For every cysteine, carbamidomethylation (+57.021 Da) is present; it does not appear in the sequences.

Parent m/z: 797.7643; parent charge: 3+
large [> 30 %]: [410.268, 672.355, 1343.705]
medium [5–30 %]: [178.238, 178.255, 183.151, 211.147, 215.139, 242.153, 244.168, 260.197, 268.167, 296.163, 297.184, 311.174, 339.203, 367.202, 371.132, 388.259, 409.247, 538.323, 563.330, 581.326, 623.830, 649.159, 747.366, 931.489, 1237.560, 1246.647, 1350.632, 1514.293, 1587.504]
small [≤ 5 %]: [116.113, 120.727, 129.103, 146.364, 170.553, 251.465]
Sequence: (pyro)-QLAALTGVTPLPPAFALGYHQSR, probability 90%
Chemical formula: C111H171N29O30; Mass error: -1.5 ppm; Intensity explained: 55%; Bond coverage: 7 of 22; Protein's organism: Caenorhabditis elegans; Residues the ladder does not order: Q1-A3, L5-T6, G7-L11, P13-F15, A16-L17, G18-R23
What each peak is: {"y12^2+": 672.355, "y12": 1343.705, "b4": 367.202, "b3": 296.163, "y11": 1246.647, "internal ALG": 242.153, "y11^2+": 623.830, "y6": 747.366, "y8": 931.489, "b6": 581.326, "internal PL-28": 183.151, "b6-18": 563.330, "internal TPLP": 409.247, "a3": 268.167, "internal PL": 211.147}

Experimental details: Sampled organism(s): Caenorhabditis elegans. Enzymatic digestion was performed using trypsin. Tandem mass spectra were obtained on Orbitrap Fusion Lumos by means of HCD fragmentation.